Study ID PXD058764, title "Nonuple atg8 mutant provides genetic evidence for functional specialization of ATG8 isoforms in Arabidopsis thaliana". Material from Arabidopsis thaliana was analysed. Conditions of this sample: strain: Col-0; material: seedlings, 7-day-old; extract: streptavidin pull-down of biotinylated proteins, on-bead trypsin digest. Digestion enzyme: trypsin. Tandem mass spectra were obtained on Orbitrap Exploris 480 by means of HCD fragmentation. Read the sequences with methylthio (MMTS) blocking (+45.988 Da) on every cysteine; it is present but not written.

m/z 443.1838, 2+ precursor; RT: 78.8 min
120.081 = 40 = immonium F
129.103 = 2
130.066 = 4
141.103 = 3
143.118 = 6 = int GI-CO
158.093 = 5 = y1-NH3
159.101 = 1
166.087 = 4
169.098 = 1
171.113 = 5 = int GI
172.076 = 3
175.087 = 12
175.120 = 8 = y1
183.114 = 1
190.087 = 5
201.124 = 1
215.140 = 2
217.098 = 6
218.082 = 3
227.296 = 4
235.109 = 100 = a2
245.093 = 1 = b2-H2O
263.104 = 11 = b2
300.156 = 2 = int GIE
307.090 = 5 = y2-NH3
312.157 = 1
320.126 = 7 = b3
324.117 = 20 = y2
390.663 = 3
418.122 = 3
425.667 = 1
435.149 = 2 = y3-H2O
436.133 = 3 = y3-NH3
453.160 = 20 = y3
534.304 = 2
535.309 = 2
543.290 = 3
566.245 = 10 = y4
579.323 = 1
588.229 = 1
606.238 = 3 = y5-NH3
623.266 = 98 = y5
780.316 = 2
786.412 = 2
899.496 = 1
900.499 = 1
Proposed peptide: DFGIECR (0.99)
Share of listed intensity explained: 82%
Protein: GDP-mannose 3,5-epimerase (At5g28840, Q93VR3)
Protein positions: 191-197
Neutral mass: 884.353 Da